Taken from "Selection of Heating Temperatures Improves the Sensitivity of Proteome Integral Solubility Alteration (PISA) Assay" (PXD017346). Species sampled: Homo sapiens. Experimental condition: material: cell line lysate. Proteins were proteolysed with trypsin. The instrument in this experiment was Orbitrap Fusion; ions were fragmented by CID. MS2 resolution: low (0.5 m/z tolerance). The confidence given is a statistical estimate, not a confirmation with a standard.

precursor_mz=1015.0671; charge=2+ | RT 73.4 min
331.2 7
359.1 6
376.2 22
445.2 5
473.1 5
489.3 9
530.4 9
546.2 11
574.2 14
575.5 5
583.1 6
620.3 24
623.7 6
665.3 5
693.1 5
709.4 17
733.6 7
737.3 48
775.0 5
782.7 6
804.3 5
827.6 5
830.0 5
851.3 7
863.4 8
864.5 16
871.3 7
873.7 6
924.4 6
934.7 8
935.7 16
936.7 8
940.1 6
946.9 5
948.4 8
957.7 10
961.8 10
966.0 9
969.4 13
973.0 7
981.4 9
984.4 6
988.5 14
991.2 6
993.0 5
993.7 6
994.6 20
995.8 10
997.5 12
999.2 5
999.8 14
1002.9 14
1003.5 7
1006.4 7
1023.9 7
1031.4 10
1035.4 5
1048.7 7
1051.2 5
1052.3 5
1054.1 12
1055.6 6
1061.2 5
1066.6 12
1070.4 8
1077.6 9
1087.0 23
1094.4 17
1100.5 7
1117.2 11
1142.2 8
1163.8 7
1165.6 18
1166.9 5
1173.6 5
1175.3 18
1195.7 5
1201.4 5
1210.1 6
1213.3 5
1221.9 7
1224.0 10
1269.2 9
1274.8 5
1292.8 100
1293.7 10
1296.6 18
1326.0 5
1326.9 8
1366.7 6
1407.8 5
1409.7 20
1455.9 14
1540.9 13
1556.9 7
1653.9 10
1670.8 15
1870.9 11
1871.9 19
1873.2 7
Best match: (tmt)-ENTYPFLAMIMLK(tmt), confident, 99%
Monoisotopic mass: 2028.1194 Da
Share of listed intensity explained: 46%
Species: Homo sapiens
Neutral mass: 2028.120 Da
Residues whose order the peaks leave open: none
Assigned peaks: y1 (376.2), y2 (489.3), y3 (620.3), y4 (733.6), y5 (864.5), y6 (935.7), y7 (1048.7), y8 (1195.7), y9 (1292.8), y10 (1455.9), y11 (1556.9), y12 (1670.8), b2 (473.1), b3 (574.2), b4 (737.3), b6 (981.4), b7 (1094.4), b8 (1165.6), b9 (1296.6), b10 (1409.7), b11 (1540.9), b12 (1653.9), y9-H2O (1274.8), b7-NH3 (1077.6), a1 (331.2), a2 (445.2), a3 (546.2), a4 (709.4), y6 isotope (936.7), y9 isotope (1293.7)